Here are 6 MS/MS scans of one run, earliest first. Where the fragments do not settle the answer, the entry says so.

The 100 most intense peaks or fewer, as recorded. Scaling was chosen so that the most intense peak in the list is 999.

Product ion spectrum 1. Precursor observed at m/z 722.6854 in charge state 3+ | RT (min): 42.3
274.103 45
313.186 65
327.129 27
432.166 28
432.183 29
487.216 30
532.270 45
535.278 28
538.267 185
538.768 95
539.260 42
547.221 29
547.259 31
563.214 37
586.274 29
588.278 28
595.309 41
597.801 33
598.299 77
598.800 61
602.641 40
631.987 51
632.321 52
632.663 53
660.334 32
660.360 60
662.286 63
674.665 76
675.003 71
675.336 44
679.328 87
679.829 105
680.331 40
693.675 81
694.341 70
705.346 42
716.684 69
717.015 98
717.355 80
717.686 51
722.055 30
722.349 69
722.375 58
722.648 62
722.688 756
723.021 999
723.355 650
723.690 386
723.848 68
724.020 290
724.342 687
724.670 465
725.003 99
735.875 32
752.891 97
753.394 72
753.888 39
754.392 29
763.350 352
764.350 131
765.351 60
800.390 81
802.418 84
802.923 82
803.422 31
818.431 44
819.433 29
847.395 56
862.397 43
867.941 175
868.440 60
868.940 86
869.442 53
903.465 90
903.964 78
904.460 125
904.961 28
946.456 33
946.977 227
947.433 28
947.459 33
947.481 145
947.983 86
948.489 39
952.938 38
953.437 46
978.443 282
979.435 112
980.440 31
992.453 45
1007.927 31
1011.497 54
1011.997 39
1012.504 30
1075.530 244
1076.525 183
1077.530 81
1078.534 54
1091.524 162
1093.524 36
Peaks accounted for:
763.350: y6
1075.530: y9 +PSK
538.267: y9^2+
660.334: y11^2+ +MI
752.891: y12^2+ +K[Carbamidomethyl]
802.418: y13^2+ +V
946.977: y16^2+ +AAM[Oxidation]
1011.497: y17^2+ +E
674.665: y17^3+
693.675: y18^3+ +G
274.103: b3 +SGE
563.214: b6 +AAM[Oxidation]
662.286: b7 +V
847.395: b8 +K[Carbamidomethyl]
978.443: b9 +M
1091.524: b10 +I
327.129: b4-H2O
586.274: b11-NH3^2+
716.684: p-H2O^3+
722.688: p^3+
313.186: int. PSK
538.768: y9^2+ isotope
675.003: y17^3+ isotope
675.336: y17^3+ 2nd isotope
717.015: p-H2O^3+ isotope
717.355: p-H2O^3+ 2nd isotope
717.686: p-H2O^3+ 3rd isotope
723.021: p^3+ isotope
723.355: p^3+ 2nd isotope
723.690: p^3+ 3rd isotope
753.394: y12^2+ isotope
764.350: y6 isotope
765.351: y6 2nd isotope
802.923: y13^2+ isotope
803.422: y13^2+ 2nd isotope
947.481: y16^2+ isotope
947.983: y16^2+ 2nd isotope
948.489: y16^2+ 3rd isotope
1011.997: y17^2+ isotope
1012.504: y17^2+ 2nd isotope
1076.525: y9 isotope
1077.530: y9 2nd isotope
1078.534: y9 3rd isotope
Best match: SGEAAM[Oxidation]VK[Carbamidomethyl]MIPSKPMC[Carbamidomethyl]VEK
How sure: probable
Other contenders: n/a
Modifications: oxidation on M6, carbamidomethylation on K8 and carbamidomethylation on C16
Bond coverage: 9 of 18

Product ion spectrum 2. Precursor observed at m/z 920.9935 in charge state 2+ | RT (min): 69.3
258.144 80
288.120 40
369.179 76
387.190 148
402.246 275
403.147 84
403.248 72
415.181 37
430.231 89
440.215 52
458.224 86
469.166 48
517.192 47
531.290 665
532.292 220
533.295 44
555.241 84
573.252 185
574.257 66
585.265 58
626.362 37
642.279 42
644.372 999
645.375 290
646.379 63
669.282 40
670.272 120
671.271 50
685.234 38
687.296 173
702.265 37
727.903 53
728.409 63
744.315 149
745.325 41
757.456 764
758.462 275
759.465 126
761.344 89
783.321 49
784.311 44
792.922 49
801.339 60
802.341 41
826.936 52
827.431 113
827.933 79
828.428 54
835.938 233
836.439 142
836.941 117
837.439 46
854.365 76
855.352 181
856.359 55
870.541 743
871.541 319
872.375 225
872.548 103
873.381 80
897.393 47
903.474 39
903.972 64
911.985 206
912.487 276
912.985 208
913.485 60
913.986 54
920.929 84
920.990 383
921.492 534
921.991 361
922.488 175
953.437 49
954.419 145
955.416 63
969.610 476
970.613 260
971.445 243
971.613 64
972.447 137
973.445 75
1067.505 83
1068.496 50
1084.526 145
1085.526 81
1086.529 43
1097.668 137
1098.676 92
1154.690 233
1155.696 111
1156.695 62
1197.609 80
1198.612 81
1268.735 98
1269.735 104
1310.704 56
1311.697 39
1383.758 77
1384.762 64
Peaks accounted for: -
Best match: unidentified

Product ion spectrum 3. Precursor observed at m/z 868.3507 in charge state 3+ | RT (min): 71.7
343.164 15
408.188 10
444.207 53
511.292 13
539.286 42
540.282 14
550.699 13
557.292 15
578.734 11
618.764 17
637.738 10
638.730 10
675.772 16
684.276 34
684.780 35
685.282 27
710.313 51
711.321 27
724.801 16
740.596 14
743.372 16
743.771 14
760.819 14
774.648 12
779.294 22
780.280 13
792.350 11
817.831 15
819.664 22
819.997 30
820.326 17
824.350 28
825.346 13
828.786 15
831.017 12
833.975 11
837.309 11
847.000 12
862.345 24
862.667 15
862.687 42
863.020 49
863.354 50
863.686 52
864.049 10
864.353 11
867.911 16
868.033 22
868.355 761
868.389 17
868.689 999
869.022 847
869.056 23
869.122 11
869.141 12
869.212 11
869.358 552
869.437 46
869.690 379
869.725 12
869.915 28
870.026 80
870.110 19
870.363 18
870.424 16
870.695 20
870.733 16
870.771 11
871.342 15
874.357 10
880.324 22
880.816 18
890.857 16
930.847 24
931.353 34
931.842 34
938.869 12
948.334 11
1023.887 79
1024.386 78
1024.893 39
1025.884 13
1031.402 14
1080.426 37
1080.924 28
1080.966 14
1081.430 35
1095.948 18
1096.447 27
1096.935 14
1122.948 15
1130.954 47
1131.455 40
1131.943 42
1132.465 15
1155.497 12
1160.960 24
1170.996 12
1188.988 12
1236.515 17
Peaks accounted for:
1236.515: y11
618.764: y11^2+
743.771: y13^2+ +PD[Cation:Ca]
779.294: y14^2+ +A
880.324: y16^2+ +SD
930.847: y17^2+ +T
1023.887: y18^2+ +W
1080.426: y19^2+ +L
1130.954: y20^2+ +T
343.164: b3 +DNL
444.207: b4 +T
557.292: b5 +L
743.372: b6 +W
539.286: b5-H2O
862.345: p-H2O^3+
868.355: p^3+
862.687: p-H2O^3+ isotope
863.020: p-H2O^3+ 2nd isotope
863.354: p-H2O^3+ 3rd isotope
868.689: p^3+ isotope
869.022: p^3+ 2nd isotope
931.353: y17^2+ isotope
1024.386: y18^2+ isotope
1024.893: y18^2+ 2nd isotope
1080.924: y19^2+ isotope
1081.430: y19^2+ 2nd isotope
1131.455: y20^2+ isotope
Best match: DNLTLWTSDAPDADEANPPEEHQ with a calcium ion in place of two protons (+37.947 Da) (unlocalised)
How sure: uncertain
Other contenders: n/a

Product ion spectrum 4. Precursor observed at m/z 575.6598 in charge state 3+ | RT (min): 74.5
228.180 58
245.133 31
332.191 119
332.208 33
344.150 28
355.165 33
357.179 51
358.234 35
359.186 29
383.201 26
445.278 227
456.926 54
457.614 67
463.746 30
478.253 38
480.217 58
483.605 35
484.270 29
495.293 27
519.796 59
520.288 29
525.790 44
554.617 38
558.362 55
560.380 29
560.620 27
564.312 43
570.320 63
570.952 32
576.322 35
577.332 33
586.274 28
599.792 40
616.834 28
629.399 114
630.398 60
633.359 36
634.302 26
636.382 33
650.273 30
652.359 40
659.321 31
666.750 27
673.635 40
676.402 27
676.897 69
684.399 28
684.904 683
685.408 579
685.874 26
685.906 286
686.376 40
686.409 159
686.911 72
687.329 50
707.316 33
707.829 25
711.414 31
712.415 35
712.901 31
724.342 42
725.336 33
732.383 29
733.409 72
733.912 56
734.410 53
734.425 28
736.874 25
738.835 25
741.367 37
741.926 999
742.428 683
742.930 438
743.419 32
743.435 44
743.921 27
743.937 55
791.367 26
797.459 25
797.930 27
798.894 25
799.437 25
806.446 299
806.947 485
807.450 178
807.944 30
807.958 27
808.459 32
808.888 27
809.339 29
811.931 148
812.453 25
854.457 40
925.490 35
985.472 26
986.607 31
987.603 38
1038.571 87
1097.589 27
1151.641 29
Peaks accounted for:
332.191: y4
445.278: y5 +L
558.362: y6 +I
629.399: y7 +A
986.607: y10 +PFL
636.382: y12^2+ +ER
684.904: y13^2+ +P
741.926: y14^2+ +N
806.446: y15^2+ +E
357.179: b3 +LEN
733.409: y14-NH3^2+
797.930: y15-NH3^2+
383.201: int. PER
630.398: y7 isotope
685.408: y13^2+ isotope
685.906: y13^2+ 2nd isotope
686.409: y13^2+ 3rd isotope
733.912: y14-NH3^2+ isotope
734.410: y14-NH3^2+ 2nd isotope
742.428: y14^2+ isotope
742.930: y14^2+ 2nd isotope
743.435: y14^2+ 3rd isotope
806.947: y15^2+ isotope
807.450: y15^2+ 2nd isotope
807.958: y15^2+ 3rd isotope
987.603: y10 isotope
Best match: LENPERPFLAILGGAK
How sure: secure
Other contenders: n/a
Modifications: none
Bond coverage: 9 of 15

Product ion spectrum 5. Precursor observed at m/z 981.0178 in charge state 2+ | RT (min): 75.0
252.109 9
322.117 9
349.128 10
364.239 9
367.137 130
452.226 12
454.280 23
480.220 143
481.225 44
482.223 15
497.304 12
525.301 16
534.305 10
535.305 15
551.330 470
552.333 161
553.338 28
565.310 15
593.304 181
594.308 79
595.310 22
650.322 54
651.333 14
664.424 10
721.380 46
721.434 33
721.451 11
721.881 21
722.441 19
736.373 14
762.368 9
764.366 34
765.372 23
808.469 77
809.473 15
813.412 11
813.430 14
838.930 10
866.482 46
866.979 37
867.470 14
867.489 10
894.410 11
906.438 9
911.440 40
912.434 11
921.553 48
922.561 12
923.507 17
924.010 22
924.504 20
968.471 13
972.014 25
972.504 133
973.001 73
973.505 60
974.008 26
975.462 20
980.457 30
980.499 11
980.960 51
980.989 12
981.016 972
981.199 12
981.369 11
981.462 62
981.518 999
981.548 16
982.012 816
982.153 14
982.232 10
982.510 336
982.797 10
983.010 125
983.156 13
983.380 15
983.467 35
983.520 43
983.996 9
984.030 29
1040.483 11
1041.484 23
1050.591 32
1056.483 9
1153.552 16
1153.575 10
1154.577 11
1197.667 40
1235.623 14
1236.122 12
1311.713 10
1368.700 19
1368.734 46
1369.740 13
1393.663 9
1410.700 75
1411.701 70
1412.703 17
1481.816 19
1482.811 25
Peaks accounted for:
454.280: y4
551.330: y5 +P
664.424: y6 +I
721.434: y7 +G
808.469: y8 +S
921.553: y9 +L
1050.591: y10 +E
1197.667: y11 +F
1311.713: y12 +N
1368.734: y13 +G
1481.816: y14 +L
866.482: y16^2+ +HL
923.507: y17^2+ +N
367.137: b3 +DNH
480.220: b4 +L
593.304: b5 +L
650.322: b6 +G
764.366: b7 +N
911.440: b8 +F
1040.483: b9 +E
1153.575: b10 +L
1410.700: b13 +SGI
534.305: y5-NH3
349.128: b3-H2O
894.410: b8-NH3
1393.663: b13-NH3
452.226: a4
565.310: a5
736.373: a7
972.014: p-H2O^2+
972.504: p-NH3^2+
981.016: p^2+
252.109: int. NH
481.225: b4 isotope
552.333: y5 isotope
553.338: y5 2nd isotope
594.308: b5 isotope
595.310: b5 2nd isotope
722.441: y7 isotope
765.372: b7 isotope
809.473: y8 isotope
866.979: y16^2+ isotope
867.489: y16^2+ 2nd isotope
922.561: y9 isotope
924.010: y17^2+ isotope
924.504: y17^2+ 2nd isotope
973.001: p-NH3^2+ isotope
973.505: p-NH3^2+ 2nd isotope
974.008: p-NH3^2+ 3rd isotope
1154.577: b10 isotope
1369.740: y13 isotope
1411.701: b13 isotope
1412.703: b13 2nd isotope
1482.811: y14 isotope
Best match: DNHLLGNFELSGIPPAPR[Methyl]
How sure: probable
Other contenders: n/a
Modifications: methylation on R18
Bond coverage: 14 of 17

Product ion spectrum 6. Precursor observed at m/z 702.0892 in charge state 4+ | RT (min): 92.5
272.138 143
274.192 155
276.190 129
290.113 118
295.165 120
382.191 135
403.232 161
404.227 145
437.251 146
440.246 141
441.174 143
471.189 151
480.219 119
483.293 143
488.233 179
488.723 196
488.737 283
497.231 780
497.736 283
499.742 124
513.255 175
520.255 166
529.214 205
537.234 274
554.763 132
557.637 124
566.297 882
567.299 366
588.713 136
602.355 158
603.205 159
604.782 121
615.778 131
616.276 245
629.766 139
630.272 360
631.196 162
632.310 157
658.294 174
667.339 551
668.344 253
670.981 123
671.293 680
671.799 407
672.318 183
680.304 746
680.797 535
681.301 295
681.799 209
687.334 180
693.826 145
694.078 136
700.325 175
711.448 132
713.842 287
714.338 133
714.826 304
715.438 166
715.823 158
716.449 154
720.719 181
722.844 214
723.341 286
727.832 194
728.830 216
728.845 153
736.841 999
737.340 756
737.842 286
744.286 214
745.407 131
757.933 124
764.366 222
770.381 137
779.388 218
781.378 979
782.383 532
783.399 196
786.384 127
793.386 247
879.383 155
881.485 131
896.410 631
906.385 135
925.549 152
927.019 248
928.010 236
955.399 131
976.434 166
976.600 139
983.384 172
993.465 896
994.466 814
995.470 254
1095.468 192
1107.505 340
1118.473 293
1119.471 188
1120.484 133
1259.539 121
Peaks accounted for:
274.192: y2 +VR
403.232: y3 +E
566.297: y4 +Y
667.339: y5 +T
781.378: y6 +N
896.410: y7 +D
993.465: y8 +P
497.231: y8^2+
1107.505: y9 +N
631.196: b5
744.286: b6 +L
1095.468: b9 +THL
629.766: b10^2+ +Y
680.304: b11^2+ +T
736.841: b12^2+ +L
793.386: b13^2+ +I
764.366: y6-NH3
382.191: y6-H2O^2+
879.383: y7-NH3
976.434: y8-NH3
488.233: y8-H2O^2+
488.723: y8-NH3^2+
671.293: b11-H2O^2+
727.832: b12-H2O^2+
603.205: a5
441.174: int. NPDN
497.736: y8^2+ isotope
567.299: y4 isotope
668.344: y5 isotope
671.799: b11-H2O^2+ isotope
737.340: b12^2+ isotope
737.842: b12^2+ 2nd isotope
782.383: y6 isotope
994.466: y8 isotope
995.470: y8 2nd isotope
Best match: C[Pyro-carbamidomethyl]KDDELTHLYTLILNPDNTYEVR
How sure: favoured
Other contenders: n/a

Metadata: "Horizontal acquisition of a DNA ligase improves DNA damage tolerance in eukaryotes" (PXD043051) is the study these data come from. Origin (species): Adineta vaga. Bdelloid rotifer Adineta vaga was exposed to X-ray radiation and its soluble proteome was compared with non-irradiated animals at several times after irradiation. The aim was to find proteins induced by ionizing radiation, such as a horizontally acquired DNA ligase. Sample details: material: whole animal soluble protein extract. Proteolytic enzyme: trypsin. The instrument in this experiment was timsTOF Pro.